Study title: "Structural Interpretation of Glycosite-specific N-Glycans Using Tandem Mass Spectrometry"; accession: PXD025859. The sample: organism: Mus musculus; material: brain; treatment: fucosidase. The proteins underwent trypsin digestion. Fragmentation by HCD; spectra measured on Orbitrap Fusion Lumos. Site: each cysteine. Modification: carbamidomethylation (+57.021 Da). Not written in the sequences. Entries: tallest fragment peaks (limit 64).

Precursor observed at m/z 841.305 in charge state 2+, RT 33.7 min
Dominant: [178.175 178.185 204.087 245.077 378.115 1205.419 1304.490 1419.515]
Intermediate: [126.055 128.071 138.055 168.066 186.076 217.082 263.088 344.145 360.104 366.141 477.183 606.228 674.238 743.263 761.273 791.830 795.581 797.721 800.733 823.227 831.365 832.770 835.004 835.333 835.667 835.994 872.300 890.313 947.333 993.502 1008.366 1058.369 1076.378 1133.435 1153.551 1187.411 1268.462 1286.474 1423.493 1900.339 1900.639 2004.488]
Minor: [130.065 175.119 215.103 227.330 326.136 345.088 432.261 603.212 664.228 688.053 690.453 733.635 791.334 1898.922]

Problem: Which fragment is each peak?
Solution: 215.103 [int. VD], 217.082 [int. ES], 245.077 [y2-H2O], 263.088 [y2], 326.136 [int. EVD-H2O], 344.145 [int. EVD], 360.104 [y3-H2O], 378.115 [y3], 477.183 [y4], 606.228 [y5], 674.238 [b9], 743.263 [b10-H2O], 761.273 [b10], 872.300 [b11-H2O], 890.313 [b11], 947.333 [b12], 1008.366 [y9], 1058.369 [b13-H2O], 1076.378 [b13], 1187.411 [b14-H2O], 1205.419 [b14], 1286.474 [b15-H2O], 1304.490 [b15], 1419.515 [b16], 1423.493 [y14]

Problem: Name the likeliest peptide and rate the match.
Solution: GGGSGGGDESEGEEVDED (prob. 0.99)